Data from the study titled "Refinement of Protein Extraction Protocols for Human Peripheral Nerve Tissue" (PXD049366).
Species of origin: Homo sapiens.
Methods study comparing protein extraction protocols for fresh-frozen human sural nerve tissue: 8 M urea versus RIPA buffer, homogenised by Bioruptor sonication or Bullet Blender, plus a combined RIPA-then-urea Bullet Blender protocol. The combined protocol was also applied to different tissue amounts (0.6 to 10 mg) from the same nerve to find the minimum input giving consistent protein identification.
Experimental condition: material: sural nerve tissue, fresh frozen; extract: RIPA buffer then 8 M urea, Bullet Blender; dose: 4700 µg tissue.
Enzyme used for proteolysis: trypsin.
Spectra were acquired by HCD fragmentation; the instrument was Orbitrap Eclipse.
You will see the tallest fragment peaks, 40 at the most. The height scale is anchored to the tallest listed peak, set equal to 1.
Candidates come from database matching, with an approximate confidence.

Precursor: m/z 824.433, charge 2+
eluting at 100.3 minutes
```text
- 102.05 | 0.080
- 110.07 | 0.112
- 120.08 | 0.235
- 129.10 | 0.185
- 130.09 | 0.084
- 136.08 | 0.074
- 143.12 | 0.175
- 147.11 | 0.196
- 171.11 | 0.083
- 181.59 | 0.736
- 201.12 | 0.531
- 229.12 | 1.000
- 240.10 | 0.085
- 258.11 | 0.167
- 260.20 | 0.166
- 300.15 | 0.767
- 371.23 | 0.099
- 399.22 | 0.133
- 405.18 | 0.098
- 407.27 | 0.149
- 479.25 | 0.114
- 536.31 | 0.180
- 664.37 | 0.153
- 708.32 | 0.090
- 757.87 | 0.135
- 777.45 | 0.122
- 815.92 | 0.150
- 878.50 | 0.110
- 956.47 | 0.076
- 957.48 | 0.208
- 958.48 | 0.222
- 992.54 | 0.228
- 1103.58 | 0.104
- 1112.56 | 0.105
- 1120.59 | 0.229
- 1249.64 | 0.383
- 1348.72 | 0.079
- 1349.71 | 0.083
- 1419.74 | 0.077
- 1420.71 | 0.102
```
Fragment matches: 147.11: y1, 260.20: y2, 407.27: y3, 536.31: y4, 664.37: y5, 777.45: y6, 878.50: y7, 992.54: y8, 1120.59: y9, 1249.64: y10, 1348.72: y11, 1419.74: y12, 229.12: b2, 300.15: b3, 399.22: b4, 1112.56: b10, 129.10: y1-H2O, 130.09: y1-NH3, 1103.58: y9-NH3, 201.12: a2, 815.92: parent-NH3++, 143.12: int(AV-CO), 171.11: int(AV), 240.10: int(EQ-H2O), 258.11: int(EQ), 405.18: int(QEF), 102.05: E immonium, 120.08: F immonium
Interpretation: VEAVEQNTLQEFLK
Certainty: 99%
Alternatives: none
Modifications: none
Elemental formula: C73H118N18O25
Share of listed intensity explained: 75%
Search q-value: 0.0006
Measured neutral mass: 1646.851 Da
Specificity: one end was not made by the enzyme
Order not fixed by the main ion series: V1-E2